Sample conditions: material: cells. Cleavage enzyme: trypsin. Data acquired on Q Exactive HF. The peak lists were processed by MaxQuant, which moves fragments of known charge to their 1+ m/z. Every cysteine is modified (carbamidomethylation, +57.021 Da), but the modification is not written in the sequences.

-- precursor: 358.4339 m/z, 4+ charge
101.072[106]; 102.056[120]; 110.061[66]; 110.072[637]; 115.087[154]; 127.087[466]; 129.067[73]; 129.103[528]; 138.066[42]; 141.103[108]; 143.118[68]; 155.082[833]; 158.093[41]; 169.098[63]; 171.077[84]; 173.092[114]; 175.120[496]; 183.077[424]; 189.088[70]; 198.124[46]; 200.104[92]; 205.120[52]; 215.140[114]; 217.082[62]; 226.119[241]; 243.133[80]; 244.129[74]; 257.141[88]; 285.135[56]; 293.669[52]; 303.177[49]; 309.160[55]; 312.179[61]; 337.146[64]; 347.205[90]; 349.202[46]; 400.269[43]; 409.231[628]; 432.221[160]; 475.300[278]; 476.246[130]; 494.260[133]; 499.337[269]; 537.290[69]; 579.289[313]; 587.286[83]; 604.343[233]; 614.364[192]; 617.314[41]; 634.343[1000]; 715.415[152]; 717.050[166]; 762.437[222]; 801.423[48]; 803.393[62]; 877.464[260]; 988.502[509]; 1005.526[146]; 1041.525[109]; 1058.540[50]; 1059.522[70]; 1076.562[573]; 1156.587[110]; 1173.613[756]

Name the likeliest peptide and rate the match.
EAGPAQDKPQPHR
Assignment confidence: 0.99

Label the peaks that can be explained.
101.072,Q immonium
102.056,a1
110.072,H immonium
127.087,internal GP-CO
129.067,internal AG
141.103,internal PA-CO
155.082,internal GP
158.093,y1-NH3
169.098,internal PA
173.092,a2
175.120,y1
183.077,b2-H2O
198.124,internal PQ-CO
200.104,internal AQ
205.120,y3++
226.119,internal PQ
244.129,internal DK
309.160,y5-NH3++
312.179,y2
409.231,y3
494.260,y8-H2O++
537.290,y4
617.314,y5-NH3
634.343,y5
762.437,y6
877.464,y7
988.502,y8-NH3
1005.526,y8
1076.562,y9
1156.587,y10-NH3
1173.613,y10

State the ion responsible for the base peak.
m/z 634.343 is y5: the last 5 residues (PQPHR), charge 1+.

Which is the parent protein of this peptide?
Uncharacterized protein (SRIMR7_24310, A0ABY3Z4N7), residues 12 to 24.